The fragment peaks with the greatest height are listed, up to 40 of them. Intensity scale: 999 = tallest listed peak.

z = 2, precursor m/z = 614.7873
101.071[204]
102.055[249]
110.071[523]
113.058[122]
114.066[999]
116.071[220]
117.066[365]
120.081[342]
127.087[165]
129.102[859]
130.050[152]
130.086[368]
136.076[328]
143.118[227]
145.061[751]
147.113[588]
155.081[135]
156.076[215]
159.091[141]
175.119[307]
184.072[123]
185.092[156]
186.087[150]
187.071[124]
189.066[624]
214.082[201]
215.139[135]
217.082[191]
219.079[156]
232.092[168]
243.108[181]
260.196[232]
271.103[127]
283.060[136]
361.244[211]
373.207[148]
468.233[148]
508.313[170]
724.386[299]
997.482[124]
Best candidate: SGSGSETDFTLK (confidence 99%)
Modifications: none; Formula: C51H81N13O22; Mass error: -1.5 ppm; Intensity explained: 46%; Bond coverage: 7 of 11; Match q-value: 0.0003; Measured neutral mass: 1227.560 Da; Cleavage: one end was not made by the enzyme; Order not shown by the fragments: S1-G2, G4-E6, T7-D8
What each peak is:
102.055: immonium E
117.066: a2
120.081: immonium F
129.102: y1-H2O
130.086: y1-NH3
145.061: b2
147.113: y1
214.082: b3-H2O
232.092: b3
260.196: y2
271.103: b4-H2O
361.244: y3
508.313: y4
724.386: y6
997.482: y9

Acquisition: The sample was taken from Rattus norvegicus. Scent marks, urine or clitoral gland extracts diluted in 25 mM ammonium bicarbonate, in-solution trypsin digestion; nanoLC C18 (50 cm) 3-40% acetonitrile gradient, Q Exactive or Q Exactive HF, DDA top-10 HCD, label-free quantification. The digestion used trypsin.